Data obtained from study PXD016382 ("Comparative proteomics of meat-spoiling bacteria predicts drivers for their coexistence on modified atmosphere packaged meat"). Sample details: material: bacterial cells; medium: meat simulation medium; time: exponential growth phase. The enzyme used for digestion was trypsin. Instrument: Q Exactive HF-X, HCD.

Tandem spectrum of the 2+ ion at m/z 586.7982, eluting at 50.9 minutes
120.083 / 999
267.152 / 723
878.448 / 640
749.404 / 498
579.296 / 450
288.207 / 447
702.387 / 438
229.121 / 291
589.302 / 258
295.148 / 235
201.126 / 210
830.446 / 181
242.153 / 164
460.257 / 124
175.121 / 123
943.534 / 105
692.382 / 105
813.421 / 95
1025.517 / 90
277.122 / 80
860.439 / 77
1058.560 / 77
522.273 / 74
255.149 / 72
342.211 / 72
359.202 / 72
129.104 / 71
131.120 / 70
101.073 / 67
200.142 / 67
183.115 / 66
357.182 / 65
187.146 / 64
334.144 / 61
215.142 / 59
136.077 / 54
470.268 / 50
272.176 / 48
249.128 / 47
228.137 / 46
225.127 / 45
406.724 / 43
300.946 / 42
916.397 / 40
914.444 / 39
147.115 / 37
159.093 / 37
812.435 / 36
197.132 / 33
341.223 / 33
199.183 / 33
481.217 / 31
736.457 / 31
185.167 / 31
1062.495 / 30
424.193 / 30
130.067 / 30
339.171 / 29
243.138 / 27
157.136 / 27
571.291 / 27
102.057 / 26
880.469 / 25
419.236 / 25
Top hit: FFEGLGYSPR 0.99
Mass error: +13.3 ppm | Backbone bonds with an ion: 8 of 9 | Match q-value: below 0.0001 | Measured neutral mass: 1171.582 Da | Stretches of unproven order: Y7-S8
Ions assigned: Imm-E at 102.057, Imm-F at 120.083, Imm-Y at 136.077, y(1) at 175.121, internal GLG at 228.137, internal FE-CO at 249.128, y(2)-NH3 at 255.149, a(2) at 267.152, y(2) at 272.176, internal FE at 277.122, b(2) at 295.148, internal FEG at 334.144, internal EGLG at 357.182, b(3) at 424.193, b(4) at 481.217, y(4) at 522.273, y(5) at 579.296, y(6) at 692.382, y(7) at 749.404, y(8)-H2O at 860.439, y(8) at 878.448, y(9) at 1025.517